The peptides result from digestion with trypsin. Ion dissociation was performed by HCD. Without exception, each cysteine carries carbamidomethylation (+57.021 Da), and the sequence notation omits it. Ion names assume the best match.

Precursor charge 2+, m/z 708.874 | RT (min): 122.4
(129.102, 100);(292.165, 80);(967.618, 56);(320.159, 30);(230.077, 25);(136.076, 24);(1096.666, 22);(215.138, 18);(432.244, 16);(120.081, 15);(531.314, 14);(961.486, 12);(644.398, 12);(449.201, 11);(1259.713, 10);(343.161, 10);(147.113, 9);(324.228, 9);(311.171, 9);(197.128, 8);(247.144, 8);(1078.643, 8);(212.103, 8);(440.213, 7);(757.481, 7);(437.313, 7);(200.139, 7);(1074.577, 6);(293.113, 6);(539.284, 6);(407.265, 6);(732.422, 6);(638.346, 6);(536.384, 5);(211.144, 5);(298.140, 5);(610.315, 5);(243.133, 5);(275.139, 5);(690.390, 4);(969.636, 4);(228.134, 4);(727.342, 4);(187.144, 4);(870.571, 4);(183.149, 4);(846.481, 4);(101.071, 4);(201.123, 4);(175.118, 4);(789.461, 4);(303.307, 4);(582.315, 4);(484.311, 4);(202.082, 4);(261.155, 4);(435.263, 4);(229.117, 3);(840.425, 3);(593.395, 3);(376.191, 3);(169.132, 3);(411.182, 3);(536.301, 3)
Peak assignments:
m/z 120.081: Imm-F
m/z 129.102: y1-H2O
m/z 147.113: y1
m/z 202.082: a2
m/z 230.077: b2
m/z 343.161: b3
m/z 407.265: y3
m/z 536.301: y4
m/z 732.422: y6
m/z 846.481: y7
m/z 961.486: y8
m/z 1074.577: y9
Interpretation: DNLLDNPVEFLK [0.90]
Elemental formula: C64H101N15O21
Matched intensity: 28%
Cleavages seen: 8 of 11
Residues the ladder does not order: D1-N2, P7-V8, F10-L11